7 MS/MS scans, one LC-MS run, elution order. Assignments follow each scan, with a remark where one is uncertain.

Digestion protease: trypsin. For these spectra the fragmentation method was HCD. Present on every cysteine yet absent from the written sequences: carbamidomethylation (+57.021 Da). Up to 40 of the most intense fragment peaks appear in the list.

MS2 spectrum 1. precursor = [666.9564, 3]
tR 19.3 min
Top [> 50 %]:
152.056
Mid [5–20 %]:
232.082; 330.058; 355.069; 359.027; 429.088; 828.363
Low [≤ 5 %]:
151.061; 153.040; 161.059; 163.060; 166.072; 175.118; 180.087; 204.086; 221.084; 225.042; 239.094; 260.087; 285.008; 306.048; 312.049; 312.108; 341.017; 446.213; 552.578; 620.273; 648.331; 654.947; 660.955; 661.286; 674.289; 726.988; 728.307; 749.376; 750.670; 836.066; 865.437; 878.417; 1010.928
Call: SGDLDSCPSTTETSQNTAK (confidence 0.60)
Interpreted peaks:
y6: 648.331
y7: 749.376
y8: 878.417
b3: 260.087
prec-H2O(3+): 660.955
prec-NH3(3+): 661.286

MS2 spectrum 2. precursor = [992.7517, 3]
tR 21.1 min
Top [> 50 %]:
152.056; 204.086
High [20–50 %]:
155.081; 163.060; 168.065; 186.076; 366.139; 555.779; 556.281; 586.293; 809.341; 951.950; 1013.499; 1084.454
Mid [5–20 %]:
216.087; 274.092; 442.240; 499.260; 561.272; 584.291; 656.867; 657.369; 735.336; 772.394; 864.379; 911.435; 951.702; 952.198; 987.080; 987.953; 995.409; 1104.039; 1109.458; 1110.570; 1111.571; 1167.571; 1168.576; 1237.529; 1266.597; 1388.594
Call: QSSYSQQPYNN(+0.98)QGQQQNMESSGSQGGR (confidence 0.40) / QSSYSQQPYN(+0.98)NQGQQQNMESSGSQGGR (confidence 0.35) / QSSYSQQPYNNQGQQ(+0.98)QNMESSGSQGGR (confidence 0.05) / QSSYSQQPYNNQ(+0.98)GQQQNMESSGSQGGR (confidence 0.05)
The site of the modification is ambiguous.
Interpreted peaks, taking the likeliest candidate:
y6: 561.272
y8: 735.336
y9: 864.379
y11: 1109.458
y12: 1237.529
y20(2+): 1084.454
b7: 809.341
prec-NH3(3+): 987.080

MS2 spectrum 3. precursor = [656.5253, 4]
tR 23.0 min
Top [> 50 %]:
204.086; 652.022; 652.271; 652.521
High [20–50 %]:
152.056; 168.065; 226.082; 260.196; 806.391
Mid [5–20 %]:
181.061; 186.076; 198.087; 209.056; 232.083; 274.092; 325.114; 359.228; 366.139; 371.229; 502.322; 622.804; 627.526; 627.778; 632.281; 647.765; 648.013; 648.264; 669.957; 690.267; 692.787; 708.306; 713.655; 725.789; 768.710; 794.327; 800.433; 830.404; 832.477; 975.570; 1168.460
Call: QNGSNDSDRY(+79.97)SDNEEDSKIELK (confidence 0.25) / QNGS(+79.97)NDSDRYSDNEEDSKIELK (confidence 0.25) / QNGSNDSDRYS(+79.97)DNEEDSKIELK (confidence 0.15) / QNGSNDS(+79.97)DRYSDNEEDSKIELK (confidence 0.15)
The site of the modification is ambiguous.
Interpreted peaks, taking the likeliest candidate:
y2: 260.196
y4: 502.322
y6(2+): 359.228
y7: 832.477
y16(3+): 669.957
y20(3+): 794.327
y3-H2O: 371.229
b2-NH3: 226.082
prec-H2O(4+): 652.022
prec-NH3(4+): 652.271
prec-NH3(4+) 13C: 652.521

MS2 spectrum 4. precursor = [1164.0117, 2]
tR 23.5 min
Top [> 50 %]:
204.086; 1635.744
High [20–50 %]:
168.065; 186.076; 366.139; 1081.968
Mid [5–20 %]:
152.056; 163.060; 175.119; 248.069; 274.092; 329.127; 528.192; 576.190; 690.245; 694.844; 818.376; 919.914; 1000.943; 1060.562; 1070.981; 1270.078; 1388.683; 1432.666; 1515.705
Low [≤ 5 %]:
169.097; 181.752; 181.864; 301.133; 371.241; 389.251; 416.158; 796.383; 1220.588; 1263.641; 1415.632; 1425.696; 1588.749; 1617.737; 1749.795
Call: ADPGEGEQQCGEASSPEQVPVR (confidence 0.40)
Interpreted peaks:
y1: 175.119
y3: 371.241
y13: 1415.632
y20(2+): 1070.981

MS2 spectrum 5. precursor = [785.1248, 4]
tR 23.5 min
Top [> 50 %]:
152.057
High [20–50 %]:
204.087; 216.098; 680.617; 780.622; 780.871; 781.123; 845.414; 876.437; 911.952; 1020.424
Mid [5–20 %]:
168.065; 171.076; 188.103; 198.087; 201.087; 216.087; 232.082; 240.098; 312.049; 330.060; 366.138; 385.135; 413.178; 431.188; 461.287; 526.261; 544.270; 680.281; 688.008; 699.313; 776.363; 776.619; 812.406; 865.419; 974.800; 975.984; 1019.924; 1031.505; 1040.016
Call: NTNTINN(+0.98)GTQQQAQSM(+15.99)TTTIKPGDDWKK (confidence 0.70) / NTNTIN(+0.98)NGTQQQAQSM(+15.99)TTTIKPGDDWKK (confidence 0.10)
The site of the modification is ambiguous.
Interpreted peaks, taking the likeliest candidate:
y3: 461.287
y7: 845.414
y14(2+): 812.406
y15(2+): 876.437
y16(2+): 911.952
y17(2+): 975.984
y18(2+): 1040.016
y26(3+): 974.800
b2: 216.098
b4: 431.188
b5: 544.270
y18-NH3(2+): 1031.505
b2-H2O: 198.087
b4-H2O: 413.178
b5-H2O: 526.261
a2: 188.103
prec-H2O(4+): 780.622
prec-NH3(4+): 780.871
int PGDD: 385.135
int PGDDWK: 699.313
prec-NH3(4+) 13C: 781.123

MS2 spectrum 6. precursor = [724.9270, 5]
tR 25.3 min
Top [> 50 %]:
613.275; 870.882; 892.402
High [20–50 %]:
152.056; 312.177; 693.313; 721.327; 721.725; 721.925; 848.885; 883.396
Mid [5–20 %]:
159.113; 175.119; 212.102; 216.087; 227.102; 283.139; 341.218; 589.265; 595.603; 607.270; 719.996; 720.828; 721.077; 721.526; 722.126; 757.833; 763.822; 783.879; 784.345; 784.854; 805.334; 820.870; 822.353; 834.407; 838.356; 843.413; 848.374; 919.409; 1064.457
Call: KS(+79.97)SFNVSDVARPEAAGSPPEEGGCTEGTPAKDHR (confidence 0.30) / KSSFNVS(+79.97)DVARPEAAGSPPEEGGCTEGTPAKDHR (confidence 0.25) / KSS(+79.97)FNVSDVARPEAAGSPPEEGGCTEGTPAKDHR (confidence 0.25)
The site of the modification is ambiguous.
Interpreted peaks, taking the likeliest candidate:
y1: 175.119
y2: 312.177
y13(2+): 693.313
y14(2+): 757.833
y15(2+): 822.353
y16(2+): 870.882
y17(2+): 919.409
y17(3+): 613.275
b14(2+): 784.854
b16(2+): 848.885
b17(2+): 892.402
b17-H3PO4(2+): 843.413
b17-H2O(2+): 883.396
prec-H2O(5+): 721.327
prec-NH3(5+): 721.526
int PE: 227.102
prec-NH3(5+) 13C: 721.725
prec-NH3(5+) 13C2: 721.925
prec-NH3(5+) 13C3: 722.126

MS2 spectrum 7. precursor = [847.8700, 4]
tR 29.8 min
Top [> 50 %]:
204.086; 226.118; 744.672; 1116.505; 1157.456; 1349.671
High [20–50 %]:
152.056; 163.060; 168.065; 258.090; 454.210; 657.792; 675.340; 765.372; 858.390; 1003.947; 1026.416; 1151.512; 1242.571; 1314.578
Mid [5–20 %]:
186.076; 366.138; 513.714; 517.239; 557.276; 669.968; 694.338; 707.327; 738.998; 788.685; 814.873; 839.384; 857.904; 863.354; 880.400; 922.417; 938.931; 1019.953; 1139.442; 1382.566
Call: TGAGDMTTQYMPQYQSSQVYGDVDAHSTHGR (confidence 0.90)
Intensity explained: 57%
Backbone bonds with an ion: 14 of 30
Order not fixed by the main ion series: T1-Q9, P12-Q13, S17-Q18, G21-V23, S27-R31
Interpreted peaks:
y5: 557.276
y6: 694.338
y7: 765.372
y8: 880.400
y11: 1151.512
y12: 1314.578
y12(2+): 657.792
y13(2+): 707.327
y15(2+): 814.873
y16(2+): 858.390
y17(2+): 922.417
y18(2+): 1003.947
y20(2+): 1116.505
y20(3+): 744.672
b9: 863.354
b10: 1026.416
b11: 1157.456
b13: 1382.566
b11-H2O: 1139.442
int PQ: 226.118
int PQYQ: 517.239